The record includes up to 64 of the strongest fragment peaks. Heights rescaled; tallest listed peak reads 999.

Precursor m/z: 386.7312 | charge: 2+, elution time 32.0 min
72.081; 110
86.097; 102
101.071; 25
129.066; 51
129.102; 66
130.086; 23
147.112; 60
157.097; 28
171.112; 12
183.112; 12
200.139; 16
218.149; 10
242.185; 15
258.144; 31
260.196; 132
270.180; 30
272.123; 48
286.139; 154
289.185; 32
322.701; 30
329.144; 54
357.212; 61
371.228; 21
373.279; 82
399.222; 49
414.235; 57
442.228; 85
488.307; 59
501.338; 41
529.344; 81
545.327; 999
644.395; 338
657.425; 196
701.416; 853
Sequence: AGVGDIIK (almost certain)
Molecular formula: C34H61N9O11; Theoretical neutral mass: 771.4491 Da; Precursor error: -1.6 ppm; Matched intensity: 83%; Precursor neutral mass: 771.448 Da; Termini: one end was not made by the enzyme; Order taken from the database: none
Peak assignments:
| m/z | ion |
|---|---|
| 72.081 | immonium V |
| 86.097 | immonium L/I |
| 101.071 | a2 |
| 129.066 | b2 |
| 129.102 | y1-18 |
| 130.086 | y1-17 |
| 147.112 | y1 |
| 157.097 | internal-GV |
| 200.139 | a3 |
| 242.185 | y2-18 |
| 260.196 | y2 |
| 272.123 | internal-VGD |
| 286.139 | internal-GDI |
| 322.701 | y6^2+ |
| 329.144 | internal-GVGD |
| 373.279 | y3 |
| 399.222 | internal-GDII |
| 488.307 | y4 |
| 545.327 | y5 |
| 644.395 | y6 |
| 701.416 | y7 |

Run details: Protein digestion was performed with trypsin. Acquisition instrument: Q Exactive.